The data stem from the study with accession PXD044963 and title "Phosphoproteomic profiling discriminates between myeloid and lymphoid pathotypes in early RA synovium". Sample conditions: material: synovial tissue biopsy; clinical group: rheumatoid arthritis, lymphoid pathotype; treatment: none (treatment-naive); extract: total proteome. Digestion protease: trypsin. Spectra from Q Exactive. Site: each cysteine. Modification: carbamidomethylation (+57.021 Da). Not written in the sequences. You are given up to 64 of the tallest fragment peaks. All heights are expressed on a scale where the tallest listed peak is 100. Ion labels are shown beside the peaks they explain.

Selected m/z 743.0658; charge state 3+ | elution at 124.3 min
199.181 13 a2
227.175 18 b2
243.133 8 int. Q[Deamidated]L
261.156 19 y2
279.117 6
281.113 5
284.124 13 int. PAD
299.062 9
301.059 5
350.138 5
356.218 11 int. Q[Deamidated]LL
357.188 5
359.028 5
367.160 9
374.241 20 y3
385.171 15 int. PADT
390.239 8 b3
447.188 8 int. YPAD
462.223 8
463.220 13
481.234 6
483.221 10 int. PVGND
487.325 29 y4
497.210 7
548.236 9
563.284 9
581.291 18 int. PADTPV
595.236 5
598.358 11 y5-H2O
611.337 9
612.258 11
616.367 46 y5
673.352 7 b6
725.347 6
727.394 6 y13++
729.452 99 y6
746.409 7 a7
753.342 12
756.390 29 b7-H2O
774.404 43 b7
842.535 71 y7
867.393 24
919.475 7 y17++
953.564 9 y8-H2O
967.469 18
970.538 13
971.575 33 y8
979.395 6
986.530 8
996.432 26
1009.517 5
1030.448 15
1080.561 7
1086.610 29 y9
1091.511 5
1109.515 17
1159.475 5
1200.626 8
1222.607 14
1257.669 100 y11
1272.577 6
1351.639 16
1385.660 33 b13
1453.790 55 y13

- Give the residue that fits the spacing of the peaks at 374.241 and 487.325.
  The two peaks differ by 113.084; this matches leucine or isoleucine (L/I), residue mass 113.084.

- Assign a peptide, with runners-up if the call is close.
  LLYPADTPVGNDQ[Deamidated]LLEILNK
Estimated confidence: very high